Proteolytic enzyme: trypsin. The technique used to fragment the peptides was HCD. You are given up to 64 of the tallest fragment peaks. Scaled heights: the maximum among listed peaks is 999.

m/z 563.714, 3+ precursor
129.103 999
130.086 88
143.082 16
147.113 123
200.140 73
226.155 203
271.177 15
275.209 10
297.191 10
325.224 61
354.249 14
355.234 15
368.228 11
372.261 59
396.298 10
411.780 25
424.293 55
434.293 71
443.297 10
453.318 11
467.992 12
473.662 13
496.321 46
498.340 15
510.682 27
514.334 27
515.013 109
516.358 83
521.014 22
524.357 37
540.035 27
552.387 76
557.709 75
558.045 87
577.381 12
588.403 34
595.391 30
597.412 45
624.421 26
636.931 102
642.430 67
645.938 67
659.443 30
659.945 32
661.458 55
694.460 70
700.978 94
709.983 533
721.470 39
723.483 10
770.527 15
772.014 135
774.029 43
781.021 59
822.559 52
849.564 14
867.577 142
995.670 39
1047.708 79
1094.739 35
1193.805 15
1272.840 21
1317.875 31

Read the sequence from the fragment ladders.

The precursor ion (m/z 563.714, charge 3+) has a neutral mass of 1688.120 Da.

The y ions, taken from the C-terminus, build up from water plus a proton (19.018):
y1 147.113: +128.095 = K
y2 275.209: +128.096 = K
y3 372.261: +97.052 = P
y4 443.297: +71.036 = A
y5 514.334: +71.037 = A
y6 642.430: +128.096 = K
y7 770.527: +128.097 = K
y8 867.577: +97.050 = P
y9 995.670: +128.093 = K
y10 1094.739: +99.069 = V
y11 1193.805: +99.066 = V
From the last y ion up to MH+: 495.32 = unidentified residues

b series (read from the N-terminus; start 1.007, a proton):
b2 143.082: +142.075 = a gap consistent with A + A
b3 271.177: +128.095 = K
b4 368.228: +97.051 = P
b5 496.321: +128.093 = K
b6 595.391: +99.070 = V
b7 694.460: +99.069 = V
b8 822.559: +128.099 = K
b10 1047.708: +225.149 = a gap consistent with K + P
b 1317.875: +270.167 = unidentified residues
From the last b ion to the whole peptide (MH+ - H2O): 353.24 = unidentified residues

Together the steps give [gap 142.075]KPKVVKPKKAAPKK, with each open stretch written as its mass.

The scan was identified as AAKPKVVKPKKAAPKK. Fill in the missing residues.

AA accounts for the 142.075 gap (calc. 142.074).
Peptide mass: 1688.119 Da (calculated).

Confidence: confident
Interpreted peaks: 147.113 [y1 +K], 275.209 [y2 +K], 372.261 [y3 +P], 443.297 [y4 +A], 514.334 [y5 +A], 642.430 [y6 +K], 770.527 [y7 +K], 867.577 [y8 +P], 434.293 [y8(2+)], 995.670 [y9 +K], 498.340 [y9(2+)], 1094.739 [y10 +V], 1193.805 [y11 +V], 597.412 [y11(2+)], 661.458 [y12(2+) +K], 709.983 [y13(2+) +P], 774.029 [y14(2+) +K], 516.358 [y14(3+)], 540.035 [y15(3+) +A], 143.082 [b2 +AA], 271.177 [b3 +K], 368.228 [b4 +P], 496.321 [b5 +K], 595.391 [b6 +V], 694.460 [b7 +V], 822.559 [b8 +K], 411.780 [b8(2+)], 1047.708 [b10 +PK], 524.357 [b10(2+)], 588.403 [b11(2+) +K], 1317.875 [b13 +AA], 659.443 [b13(2+)], 772.014 [b15(2+) +PK], 129.103 [y1-H2O], 130.086 [y1-NH3], 354.249 [y3-H2O], 355.234 [y3-NH3], 577.381 [b6-H2O], 557.709 [p-H2O(3+)], 558.045 [p-NH3(3+)], 200.140 [int. AK], 226.155 [int. KP], 297.191 [int. AKP], 325.224 [int. PKV], 424.293 [int. PKVV], 453.318 [int. KPKV], 552.387 [int. PKVVK], 659.945 [b13(2+) isotope]